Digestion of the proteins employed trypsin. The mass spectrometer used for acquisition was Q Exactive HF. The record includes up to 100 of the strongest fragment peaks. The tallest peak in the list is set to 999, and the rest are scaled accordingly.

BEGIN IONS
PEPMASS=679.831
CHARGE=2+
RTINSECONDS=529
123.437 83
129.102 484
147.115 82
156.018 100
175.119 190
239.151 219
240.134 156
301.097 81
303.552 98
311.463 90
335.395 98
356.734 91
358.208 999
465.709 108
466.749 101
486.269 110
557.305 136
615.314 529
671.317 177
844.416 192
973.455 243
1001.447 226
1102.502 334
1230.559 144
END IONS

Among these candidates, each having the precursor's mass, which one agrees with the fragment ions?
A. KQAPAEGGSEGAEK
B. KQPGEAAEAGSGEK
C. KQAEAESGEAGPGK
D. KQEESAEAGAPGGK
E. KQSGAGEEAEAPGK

D, i.e. KQEESAEAGAPGGK. In terms of matched b and y ions, the counts are 3 for A, 3 for B, 7 for C, 10 for D and 3 for E.

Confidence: 99%
Annotation:
358.21: y4
129.10: y1-H2O
1102.50: y12
973.46: y11
1001.45: b10
239.15: b2-H2O
844.42: y10
671.32: precursor-NH3^2
240.13: b2-NH3
1230.56: y13
557.31: y7
486.27: y6
465.71: b9^2
147.12: y1